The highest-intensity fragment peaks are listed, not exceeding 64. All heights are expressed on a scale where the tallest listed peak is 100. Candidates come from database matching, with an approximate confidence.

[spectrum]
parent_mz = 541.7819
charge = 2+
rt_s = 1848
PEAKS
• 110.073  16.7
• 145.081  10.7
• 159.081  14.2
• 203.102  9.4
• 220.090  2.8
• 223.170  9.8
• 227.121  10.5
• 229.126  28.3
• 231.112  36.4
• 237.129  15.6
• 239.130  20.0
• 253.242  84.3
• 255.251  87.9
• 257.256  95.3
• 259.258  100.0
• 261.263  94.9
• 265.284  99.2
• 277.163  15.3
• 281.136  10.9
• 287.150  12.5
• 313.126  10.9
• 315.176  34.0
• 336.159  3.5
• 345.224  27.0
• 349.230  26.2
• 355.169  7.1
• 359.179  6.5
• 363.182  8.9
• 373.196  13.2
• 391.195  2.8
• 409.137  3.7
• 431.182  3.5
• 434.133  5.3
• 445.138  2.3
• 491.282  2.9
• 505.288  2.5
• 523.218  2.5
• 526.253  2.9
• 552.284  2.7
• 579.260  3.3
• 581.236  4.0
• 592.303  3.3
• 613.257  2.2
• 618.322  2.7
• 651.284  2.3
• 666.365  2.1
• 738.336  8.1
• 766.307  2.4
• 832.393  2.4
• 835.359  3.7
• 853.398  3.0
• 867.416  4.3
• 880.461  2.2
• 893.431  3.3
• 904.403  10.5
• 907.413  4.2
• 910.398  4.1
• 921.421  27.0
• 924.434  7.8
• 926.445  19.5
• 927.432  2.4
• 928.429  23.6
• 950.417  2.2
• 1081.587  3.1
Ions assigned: 345.22 = y3+ +VAR, 618.32 = y6+ +SAD, 552.28 = b2+ +[TMTpro]-C[Carbamidomethyl]S, 738.34 = b4+ +AD, 229.13 = y2-NH3+
Best match: [TMTpro]-C[Carbamidomethyl]SADVAR
Confidence: probable, 85%
Mods: a TMTpro tag on the N-terminus and carbamidomethylation on C1
Molecular formula: C37[13C]7H76N12[15N]2O15S
Protein match: Methionine synthase (Mtr, G3HWD4)
Taxon: Cricetulus griseus
Neutral mass: 1081.549 Da
Stretches of unproven order: A3-D4, V5-R7

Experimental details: Source organism: Cricetulus griseus. The sample: run type: fraction series; strain: CHO-K1 GS; material: cells; extract: tryptic peptides, high pH reversed-phase fraction; fraction: fraction 1. The protease here was trypsin. The experiment used timsTOF Pro as its mass spectrometer.